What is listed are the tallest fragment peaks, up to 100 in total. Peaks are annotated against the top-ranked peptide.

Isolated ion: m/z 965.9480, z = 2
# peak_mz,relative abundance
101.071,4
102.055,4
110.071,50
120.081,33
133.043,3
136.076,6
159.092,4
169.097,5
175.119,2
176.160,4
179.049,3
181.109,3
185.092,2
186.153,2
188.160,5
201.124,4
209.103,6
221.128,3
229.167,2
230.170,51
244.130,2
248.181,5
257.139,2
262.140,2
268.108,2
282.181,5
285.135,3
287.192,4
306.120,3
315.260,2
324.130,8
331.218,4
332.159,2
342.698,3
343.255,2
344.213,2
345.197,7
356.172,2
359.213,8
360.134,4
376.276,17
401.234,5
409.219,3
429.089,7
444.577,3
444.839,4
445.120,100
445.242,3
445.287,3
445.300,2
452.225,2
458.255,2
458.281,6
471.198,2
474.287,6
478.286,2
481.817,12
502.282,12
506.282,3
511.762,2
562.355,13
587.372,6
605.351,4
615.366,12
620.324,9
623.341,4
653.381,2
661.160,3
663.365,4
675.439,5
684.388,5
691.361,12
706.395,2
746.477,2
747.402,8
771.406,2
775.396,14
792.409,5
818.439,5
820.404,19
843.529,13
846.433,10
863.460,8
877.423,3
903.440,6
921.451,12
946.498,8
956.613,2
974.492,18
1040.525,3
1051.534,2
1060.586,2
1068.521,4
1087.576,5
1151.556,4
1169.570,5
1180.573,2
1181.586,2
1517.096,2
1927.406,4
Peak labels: E immonium = 102.055 | H immonium = 110.071 | F immonium = 120.081 | C(cam) immonium = 133.043 | y1 = 179.049 | intact tag = 230.170 | int HAD = 324.130 | a1 = 331.218 | int FHA = 356.172 | b1 = 359.213 | int FHAD = 471.198 | a2 = 478.286 | b2 = 506.282 | b3 = 620.324 | a4 = 663.365 | b4 = 691.361 | a5 = 792.409 | b5 = 820.404 | b6-H2O = 903.440 | b6 = 921.451 | a7 = 1040.525 | b7 = 1068.521 | b8-H2O = 1151.556 | b8 = 1169.570
Best hit: [+229.1629]-EFNAETFTFHADIC[+57.0215]
Confidence in the match: 99%
Modifications: a TMT 6/10/11-plex tag on the N-terminus and carbamidomethylation on C14 | Calculated monoisotopic mass: 1929.8770 Da | Cleavages seen: 9 of 13 | From protein: Albumin (ALB, P02768) | Protein positions: 525-538 | Species: Homo sapiens | Precursor neutral mass: 1929.881 Da

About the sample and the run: The sample under study is from Homo sapiens. Sample details: material: seminal plasma. The proteins had been digested by trypsin. MS instrument: LTQ Orbitrap Velos | fragmentation: HCD.